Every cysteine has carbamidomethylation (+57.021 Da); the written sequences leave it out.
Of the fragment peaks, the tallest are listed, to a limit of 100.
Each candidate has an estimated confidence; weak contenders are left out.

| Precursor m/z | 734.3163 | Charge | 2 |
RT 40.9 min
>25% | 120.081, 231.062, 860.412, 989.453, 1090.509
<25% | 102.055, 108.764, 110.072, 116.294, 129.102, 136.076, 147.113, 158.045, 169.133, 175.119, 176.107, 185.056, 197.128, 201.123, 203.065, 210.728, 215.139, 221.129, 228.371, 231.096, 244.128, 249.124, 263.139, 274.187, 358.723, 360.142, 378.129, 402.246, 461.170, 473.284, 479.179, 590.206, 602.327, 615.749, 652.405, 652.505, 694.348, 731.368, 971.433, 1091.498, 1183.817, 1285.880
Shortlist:
1. N[Deamidated]DFTEEEEAQVR [almost certain]
Precursor error: +1.3 ppm; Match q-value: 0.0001; Protein match: S-phase kinase-associated protein 1 (Skp1, Q9WTX5); Residues: 143-154; Measured neutral mass: 1466.618 Da
Peaks accounted for:
102.055: Imm-E
120.081: Imm-F
175.119: y(1)
203.065: a(2)
221.129: int. FT-CO
231.062: b(2)
231.096: int. TE
249.124: int. FT
274.187: y(2)
360.142: int. TEE
378.129: b(3)
402.246: y(3)
461.170: b(4)-H2O
473.284: y(4)
479.179: b(4)
590.206: b(5)-H2O
602.327: y(5)
731.368: y(6)
860.412: y(7)
971.433: y(8)-H2O
989.453: y(8)
1090.509: y(9)

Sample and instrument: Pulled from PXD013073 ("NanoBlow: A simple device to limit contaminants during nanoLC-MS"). The specimen is from Mus musculus. The sample: material: brain tryptic digest; dose: 100 ng peptide injected. Protease: trypsin. Spectra were acquired by HCD fragmentation; the instrument was Q Exactive.